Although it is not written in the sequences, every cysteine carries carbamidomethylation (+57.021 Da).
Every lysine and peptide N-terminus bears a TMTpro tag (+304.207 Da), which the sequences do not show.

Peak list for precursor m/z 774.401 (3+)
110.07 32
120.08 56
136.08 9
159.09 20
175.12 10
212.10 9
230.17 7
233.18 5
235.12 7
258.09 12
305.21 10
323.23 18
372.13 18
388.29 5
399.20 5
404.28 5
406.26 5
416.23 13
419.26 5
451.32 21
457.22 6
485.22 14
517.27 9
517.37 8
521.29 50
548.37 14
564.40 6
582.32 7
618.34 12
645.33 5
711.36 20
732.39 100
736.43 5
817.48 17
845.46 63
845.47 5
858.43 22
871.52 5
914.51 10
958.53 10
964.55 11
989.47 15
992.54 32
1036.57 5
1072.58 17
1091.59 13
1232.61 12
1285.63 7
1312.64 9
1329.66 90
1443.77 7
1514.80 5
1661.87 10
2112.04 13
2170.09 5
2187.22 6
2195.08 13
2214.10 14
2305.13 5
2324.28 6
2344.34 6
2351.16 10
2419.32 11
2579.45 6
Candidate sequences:
1) TDPNLFPCNIISQTPSGR, probability 0.99
PTMs: only the fixed ones
Molecular formula: C94[13C]7H162N26[15N]2O32S
Monoisotopic mass: 2320.1806 Da
Bonds covered: 13 of 17
Organism: Rattus norvegicus
Annotated peaks:
- 120.08: imm F
- 175.12: y1
- 212.10: internal PN
- 258.09: internal PC
- 305.21: intact tag
- 372.13: internal PCN
- 399.20: y4-NH3
- 406.26: b1
- 416.23: y4
- 485.22: internal PCNI
- 517.27: y5
- 521.29: b2
- 618.34: b3
- 645.33: y6
- 732.39: b4
- 817.48: a5
- 845.47: b5
- 958.53: y9
- 964.55: a6
- 992.54: b6
- 1072.58: y10
- 1232.61: y11
- 1312.64: y12-NH3
- 1329.66: y12

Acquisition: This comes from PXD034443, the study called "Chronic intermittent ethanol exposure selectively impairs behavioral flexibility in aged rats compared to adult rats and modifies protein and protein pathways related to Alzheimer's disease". The sample originates from Rattus norvegicus. Experimental condition: material: hippocampus; time: aged (70 weeks old at start); tmt mix: ethanol gavage and water gavage rats; fraction: 6. Cleaved with trypsin. Instrument = Q Exactive HF.